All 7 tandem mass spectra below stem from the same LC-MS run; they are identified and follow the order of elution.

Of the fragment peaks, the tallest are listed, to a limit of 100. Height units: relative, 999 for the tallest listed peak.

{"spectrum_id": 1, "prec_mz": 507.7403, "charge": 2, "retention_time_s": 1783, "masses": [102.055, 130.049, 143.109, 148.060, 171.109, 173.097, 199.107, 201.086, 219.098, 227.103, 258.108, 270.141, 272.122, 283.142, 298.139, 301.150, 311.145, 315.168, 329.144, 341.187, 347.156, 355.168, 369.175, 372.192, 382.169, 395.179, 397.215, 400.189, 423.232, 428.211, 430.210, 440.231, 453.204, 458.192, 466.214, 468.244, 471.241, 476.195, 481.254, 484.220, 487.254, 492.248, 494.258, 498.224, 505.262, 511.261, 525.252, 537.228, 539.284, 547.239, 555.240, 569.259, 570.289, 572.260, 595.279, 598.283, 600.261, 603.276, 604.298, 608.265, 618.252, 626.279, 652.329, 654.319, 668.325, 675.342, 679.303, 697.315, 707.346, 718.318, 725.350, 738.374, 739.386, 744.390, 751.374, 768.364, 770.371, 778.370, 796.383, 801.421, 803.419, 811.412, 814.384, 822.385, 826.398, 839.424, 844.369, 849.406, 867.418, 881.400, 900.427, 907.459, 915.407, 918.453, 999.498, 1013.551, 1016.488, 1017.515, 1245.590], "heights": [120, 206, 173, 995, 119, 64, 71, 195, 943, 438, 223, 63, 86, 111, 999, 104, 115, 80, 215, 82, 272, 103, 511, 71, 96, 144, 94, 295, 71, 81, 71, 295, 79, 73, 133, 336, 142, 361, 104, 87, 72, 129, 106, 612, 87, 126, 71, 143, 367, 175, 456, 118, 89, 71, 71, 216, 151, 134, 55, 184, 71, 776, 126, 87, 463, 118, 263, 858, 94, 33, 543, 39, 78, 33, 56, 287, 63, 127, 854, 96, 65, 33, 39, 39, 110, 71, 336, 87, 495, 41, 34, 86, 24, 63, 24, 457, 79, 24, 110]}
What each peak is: 148.06 [y1 +E], 219.10 [y2 +A], 347.16 [y4 +GA], 476.20 [y5 +E], 547.24 [y6 +A], 844.37 [y9 +PEA], 915.41 [y10 +A], 397.22 [b4], 468.24 [b5 +A], 539.28 [b6 +A], 668.33 [b7 +E], 725.35 [b8 +G], 796.38 [b9 +A], 867.42 [b10 +A], 130.05 [y1-H2O], 201.09 [y2-H2O], 272.12 [y3-H2O], 329.14 [y4-H2O], 458.19 [y5-H2O], 600.26 [y7-H2O], 707.35 [b8-H2O], 778.37 [b9-H2O], 849.41 [b10-H2O], 839.42 [a10], 258.11 [internal AEG], 298.14 [internal APE], 369.18 [internal APEA], 555.24 [internal PEAAEG], 102.06 [imm E]
Proposed sequence: VAPEAAEGAAE
Confidence: 99%
Alternatives: none
Error: -0.5 ppm
Residues the ladder does not order: P3-E4

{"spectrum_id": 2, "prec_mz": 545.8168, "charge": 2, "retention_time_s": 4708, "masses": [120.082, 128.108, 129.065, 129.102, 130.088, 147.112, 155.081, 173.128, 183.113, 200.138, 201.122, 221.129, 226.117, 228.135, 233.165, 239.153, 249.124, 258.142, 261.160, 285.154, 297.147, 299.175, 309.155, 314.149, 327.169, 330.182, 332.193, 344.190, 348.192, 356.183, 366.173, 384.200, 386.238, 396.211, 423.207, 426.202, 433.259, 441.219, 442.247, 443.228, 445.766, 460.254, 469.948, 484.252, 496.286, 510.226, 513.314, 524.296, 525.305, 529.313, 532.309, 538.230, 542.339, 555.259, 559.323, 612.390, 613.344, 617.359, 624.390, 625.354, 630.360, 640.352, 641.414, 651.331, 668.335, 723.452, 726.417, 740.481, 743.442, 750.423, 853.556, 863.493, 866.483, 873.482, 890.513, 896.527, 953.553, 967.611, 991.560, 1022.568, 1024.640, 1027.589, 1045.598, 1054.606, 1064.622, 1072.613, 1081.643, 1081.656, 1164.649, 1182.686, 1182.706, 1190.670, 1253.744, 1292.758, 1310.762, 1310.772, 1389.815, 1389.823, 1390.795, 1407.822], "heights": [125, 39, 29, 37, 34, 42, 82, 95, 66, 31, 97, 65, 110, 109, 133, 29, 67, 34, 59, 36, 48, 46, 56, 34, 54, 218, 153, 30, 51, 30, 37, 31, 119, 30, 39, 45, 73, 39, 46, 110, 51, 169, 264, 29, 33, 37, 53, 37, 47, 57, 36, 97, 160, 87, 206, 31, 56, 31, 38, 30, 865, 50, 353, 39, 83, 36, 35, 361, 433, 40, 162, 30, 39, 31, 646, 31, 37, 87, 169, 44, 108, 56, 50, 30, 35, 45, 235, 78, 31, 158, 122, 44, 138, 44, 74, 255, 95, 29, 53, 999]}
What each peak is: 147.11 [y1 +K], 332.19 [y3 +GQ], 460.25 [y4 +Q], 559.32 [y5 +V], 630.36 [y6 +A], 743.44 [y7 +I], 890.51 [y8 +F], 445.77 [y8^2], 991.56 [y9 +T], 496.29 [y9^2], 201.12 [b2 +VT], 348.19 [b3 +F], 532.31 [b5 +IA], 129.10 [y1-H2O], 130.09 [y1-NH3], 258.14 [y2-NH3], 443.23 [y4-NH3], 726.42 [y7-NH3], 873.48 [y8-NH3], 183.11 [b2-H2O], 330.18 [b3-H2O], 173.13 [a2], 285.15 [internal VQG], 299.18 [internal AVQ], 314.15 [internal QGQ], 120.08 [imm F]
Proposed sequence: VTFIAVQGQK
Confidence: 99%
Alternatives: none
Error: +0.7 ppm
Residues the ladder does not order: G8-Q9

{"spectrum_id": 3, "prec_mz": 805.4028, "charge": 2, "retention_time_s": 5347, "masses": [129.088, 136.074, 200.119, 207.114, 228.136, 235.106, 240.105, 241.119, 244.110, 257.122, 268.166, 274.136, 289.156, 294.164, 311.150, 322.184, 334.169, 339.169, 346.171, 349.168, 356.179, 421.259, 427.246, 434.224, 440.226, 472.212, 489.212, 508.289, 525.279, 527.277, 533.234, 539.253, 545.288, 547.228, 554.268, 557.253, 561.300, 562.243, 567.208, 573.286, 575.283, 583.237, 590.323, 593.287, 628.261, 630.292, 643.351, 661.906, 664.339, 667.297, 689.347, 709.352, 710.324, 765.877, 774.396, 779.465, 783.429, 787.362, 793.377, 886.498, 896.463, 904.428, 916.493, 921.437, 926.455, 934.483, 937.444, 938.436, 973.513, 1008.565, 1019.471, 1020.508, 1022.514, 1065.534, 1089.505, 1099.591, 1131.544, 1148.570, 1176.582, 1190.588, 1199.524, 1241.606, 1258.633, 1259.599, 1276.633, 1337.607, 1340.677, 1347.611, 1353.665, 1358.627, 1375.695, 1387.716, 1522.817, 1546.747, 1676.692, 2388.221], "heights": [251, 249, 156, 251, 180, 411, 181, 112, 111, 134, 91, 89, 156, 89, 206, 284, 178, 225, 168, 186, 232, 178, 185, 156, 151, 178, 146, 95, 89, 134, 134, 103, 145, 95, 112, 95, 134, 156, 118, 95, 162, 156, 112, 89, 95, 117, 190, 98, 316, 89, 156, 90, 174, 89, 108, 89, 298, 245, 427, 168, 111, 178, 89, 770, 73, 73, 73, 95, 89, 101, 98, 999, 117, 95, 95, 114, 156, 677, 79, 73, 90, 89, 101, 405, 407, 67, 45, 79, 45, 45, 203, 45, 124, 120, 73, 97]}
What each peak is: 322.18 [y2 +FR], 421.26 [y3 +V], 664.34 [y5 +NE], 793.38 [y6 +E], 921.44 [y7 +Q], 1020.51 [y8 +V], 1148.57 [y9 +Q], 1276.63 [y10 +Q], 1375.70 [y11 +V], 235.11 [b2 +AY], 904.43 [y7-NH3], 1131.54 [y9-NH3], 1258.63 [y10-H2O], 1259.60 [y10-NH3], 630.29 [y10-NH3^2], 207.11 [a2], 136.07 [imm Y]
Proposed sequence: AYVQQVQENEVFR
Confidence: 99%
Alternatives: none
Error: +0.9 ppm
Residues the ladder does not order: A1-Y2, N9-E10, F12-R13

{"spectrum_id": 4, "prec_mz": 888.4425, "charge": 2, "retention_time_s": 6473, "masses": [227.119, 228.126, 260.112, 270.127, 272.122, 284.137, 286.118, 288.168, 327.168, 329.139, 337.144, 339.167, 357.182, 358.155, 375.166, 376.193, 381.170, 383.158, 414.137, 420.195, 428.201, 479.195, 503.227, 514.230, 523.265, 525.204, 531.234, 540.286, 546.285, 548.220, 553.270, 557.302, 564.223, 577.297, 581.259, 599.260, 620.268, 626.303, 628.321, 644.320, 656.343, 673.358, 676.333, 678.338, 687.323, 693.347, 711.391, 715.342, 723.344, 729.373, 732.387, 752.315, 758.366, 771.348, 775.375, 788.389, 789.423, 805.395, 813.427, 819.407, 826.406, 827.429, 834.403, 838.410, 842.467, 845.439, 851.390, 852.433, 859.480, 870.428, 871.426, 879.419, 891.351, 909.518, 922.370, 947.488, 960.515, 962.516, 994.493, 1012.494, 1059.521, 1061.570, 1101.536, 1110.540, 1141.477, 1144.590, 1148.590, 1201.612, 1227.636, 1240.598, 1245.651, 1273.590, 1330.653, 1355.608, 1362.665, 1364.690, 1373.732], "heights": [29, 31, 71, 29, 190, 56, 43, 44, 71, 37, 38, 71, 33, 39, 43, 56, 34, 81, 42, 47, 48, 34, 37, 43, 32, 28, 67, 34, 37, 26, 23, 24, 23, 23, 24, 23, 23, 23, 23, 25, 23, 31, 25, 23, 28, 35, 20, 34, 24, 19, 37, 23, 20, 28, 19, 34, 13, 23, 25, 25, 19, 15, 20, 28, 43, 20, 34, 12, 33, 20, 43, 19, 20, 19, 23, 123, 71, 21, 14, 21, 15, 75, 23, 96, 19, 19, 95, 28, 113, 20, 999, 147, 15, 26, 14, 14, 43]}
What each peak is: 376.19 [y4], 960.52 [y10], 1061.57 [y11 +T], 1148.59 [y12 +S], 1245.65 [y13 +P], 1373.73 [y14 +Q], 272.12 [b3 +VGD], 531.23 [b5 +MQ], 676.33 [y7-NH3], 1227.64 [y13-H2O], 503.23 [a5], 879.42 [p-H2O^2]
Proposed sequence: VGDMQPSTAPVFAVGGSR
Confidence: 90%
Alternatives: none
Error: +1.8 ppm
Residues the ladder does not order: V1-D3, A9-V14, G15-R18

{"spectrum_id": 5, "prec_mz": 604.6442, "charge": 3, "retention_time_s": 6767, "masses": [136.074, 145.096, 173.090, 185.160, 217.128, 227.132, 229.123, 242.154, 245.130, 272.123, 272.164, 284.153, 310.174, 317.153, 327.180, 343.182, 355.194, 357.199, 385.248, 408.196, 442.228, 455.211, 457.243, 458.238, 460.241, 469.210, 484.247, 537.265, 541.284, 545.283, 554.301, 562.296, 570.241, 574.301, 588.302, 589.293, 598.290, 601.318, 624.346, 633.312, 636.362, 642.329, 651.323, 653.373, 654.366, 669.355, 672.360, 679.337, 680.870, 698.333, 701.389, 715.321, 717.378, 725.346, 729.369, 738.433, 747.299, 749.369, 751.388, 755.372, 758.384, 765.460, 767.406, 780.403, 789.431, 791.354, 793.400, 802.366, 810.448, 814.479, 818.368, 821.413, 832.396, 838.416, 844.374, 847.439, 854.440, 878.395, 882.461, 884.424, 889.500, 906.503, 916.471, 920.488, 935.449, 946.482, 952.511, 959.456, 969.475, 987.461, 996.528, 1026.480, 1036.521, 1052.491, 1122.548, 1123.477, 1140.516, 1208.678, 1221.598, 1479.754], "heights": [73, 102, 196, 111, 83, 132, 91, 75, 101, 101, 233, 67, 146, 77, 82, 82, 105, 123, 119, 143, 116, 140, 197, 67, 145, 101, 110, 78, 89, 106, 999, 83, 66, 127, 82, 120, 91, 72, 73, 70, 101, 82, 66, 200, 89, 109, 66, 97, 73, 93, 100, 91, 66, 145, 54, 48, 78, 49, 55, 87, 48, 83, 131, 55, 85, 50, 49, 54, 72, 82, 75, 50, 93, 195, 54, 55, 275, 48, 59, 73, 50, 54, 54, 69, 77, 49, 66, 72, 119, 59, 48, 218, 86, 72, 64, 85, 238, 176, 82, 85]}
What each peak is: 310.17 [y2 +YK], 457.24 [y3 +F], 229.12 [y3^2], 554.30 [y4 +P], 653.37 [y5 +V], 767.41 [y6 +N], 854.44 [y7 +S], 969.48 [y8 +D], 1026.48 [y9 +G], 1140.52 [y10 +N], 173.09 [b2 +TA], 272.16 [b3 +V], 385.25 [b4 +I], 537.27 [y4-NH3], 1221.60 [y11-H2O], 847.44 [y16-NH3^2], 145.10 [a2], 458.24 [internal NVPF], 136.07 [imm Y]
Proposed sequence: TAVISTVNGDSNVPFYK
Confidence: 99%
Alternatives: none
Error: +0.4 ppm
Residues the ladder does not order: T1-A2, S5-V7, Y16-K17

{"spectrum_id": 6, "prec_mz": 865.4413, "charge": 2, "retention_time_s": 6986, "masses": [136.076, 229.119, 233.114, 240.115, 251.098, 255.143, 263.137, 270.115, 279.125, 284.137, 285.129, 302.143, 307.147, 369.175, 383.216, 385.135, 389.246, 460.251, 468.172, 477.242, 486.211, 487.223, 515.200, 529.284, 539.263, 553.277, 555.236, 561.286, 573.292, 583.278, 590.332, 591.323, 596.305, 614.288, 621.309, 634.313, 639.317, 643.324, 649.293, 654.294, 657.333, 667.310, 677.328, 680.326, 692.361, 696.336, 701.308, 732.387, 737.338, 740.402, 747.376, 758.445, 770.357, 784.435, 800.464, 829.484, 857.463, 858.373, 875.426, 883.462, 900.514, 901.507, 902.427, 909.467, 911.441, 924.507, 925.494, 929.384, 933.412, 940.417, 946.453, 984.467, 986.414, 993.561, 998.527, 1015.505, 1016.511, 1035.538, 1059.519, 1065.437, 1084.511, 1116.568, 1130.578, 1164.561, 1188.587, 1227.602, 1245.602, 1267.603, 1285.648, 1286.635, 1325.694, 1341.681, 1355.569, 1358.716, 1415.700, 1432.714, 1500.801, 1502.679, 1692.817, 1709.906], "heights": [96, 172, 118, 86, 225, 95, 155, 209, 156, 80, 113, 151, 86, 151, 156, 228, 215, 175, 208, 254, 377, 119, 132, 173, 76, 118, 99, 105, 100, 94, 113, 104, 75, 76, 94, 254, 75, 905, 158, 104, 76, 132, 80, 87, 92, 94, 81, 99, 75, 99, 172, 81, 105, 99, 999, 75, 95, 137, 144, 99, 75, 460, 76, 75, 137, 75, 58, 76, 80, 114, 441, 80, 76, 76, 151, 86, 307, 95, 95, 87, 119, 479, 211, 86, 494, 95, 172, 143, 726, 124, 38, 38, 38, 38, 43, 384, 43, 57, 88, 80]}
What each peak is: 389.25 [y3 +LTR], 747.38 [y7], 875.43 [y8 +Q], 946.45 [y9 +A], 1116.57 [y11 +GI], 1245.60 [y12 +E], 1358.72 [y13 +L], 1415.70 [y14 +G], 784.44 [b9], 1227.60 [y12-H2O], 1341.68 [y13-NH3], 596.31 [b7-H2O]
Proposed sequence: GVASGLEGIAQGEGDLTR
Confidence: 90%
Alternatives: none
Error: +2.2 ppm
Residues the ladder does not order: G1-S4, G8-I9, G12-D15, L16-R18

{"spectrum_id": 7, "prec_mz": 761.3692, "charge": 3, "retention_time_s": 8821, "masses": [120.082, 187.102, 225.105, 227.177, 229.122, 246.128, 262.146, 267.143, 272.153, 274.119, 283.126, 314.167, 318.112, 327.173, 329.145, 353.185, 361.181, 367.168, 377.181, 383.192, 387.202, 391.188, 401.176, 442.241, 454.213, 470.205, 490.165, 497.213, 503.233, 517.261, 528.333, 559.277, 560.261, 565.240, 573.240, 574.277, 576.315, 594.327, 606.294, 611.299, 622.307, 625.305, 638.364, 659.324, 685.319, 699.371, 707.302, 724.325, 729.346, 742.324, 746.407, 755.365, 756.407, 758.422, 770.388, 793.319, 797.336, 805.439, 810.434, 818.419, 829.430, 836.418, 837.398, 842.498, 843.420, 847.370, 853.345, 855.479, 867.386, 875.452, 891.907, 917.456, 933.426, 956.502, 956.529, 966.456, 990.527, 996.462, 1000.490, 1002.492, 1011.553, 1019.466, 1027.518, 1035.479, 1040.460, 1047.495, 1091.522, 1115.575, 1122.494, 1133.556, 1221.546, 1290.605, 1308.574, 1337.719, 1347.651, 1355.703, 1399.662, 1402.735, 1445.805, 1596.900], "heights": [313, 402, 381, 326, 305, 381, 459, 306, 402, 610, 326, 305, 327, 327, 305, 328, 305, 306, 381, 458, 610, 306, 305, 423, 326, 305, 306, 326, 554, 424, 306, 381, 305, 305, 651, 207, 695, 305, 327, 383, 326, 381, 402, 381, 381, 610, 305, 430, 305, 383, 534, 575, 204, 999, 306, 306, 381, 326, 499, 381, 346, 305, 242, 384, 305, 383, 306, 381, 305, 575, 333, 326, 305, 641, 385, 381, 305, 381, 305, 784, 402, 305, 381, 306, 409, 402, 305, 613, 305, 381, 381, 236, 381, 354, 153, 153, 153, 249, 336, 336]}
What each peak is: 262.15 [y2 +SR], 576.32 [y5 +NSL], 746.41 [y7 +GI], 875.45 [y8 +E], 891.91 [y16^2], 274.12 [b2 +SW], 387.20 [b3 +I], 559.28 [y5-NH3], 996.46 [y18-NH3^2], 246.13 [a2], 755.37 [p-H2O^3]
Proposed sequence: SWILPSSESEYQEGINSLSR
Confidence: 90%
Alternatives: none
Error: -0.2 ppm
Residues the ladder does not order: S1-W2, P5-Q12, G14-I15, N16-L18, S19-R20

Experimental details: The sample: organism: marine sediment microbial community; material: marine sediment proteome. Digestion was done with trypsin. These spectra were measured on TripleTOF 5600.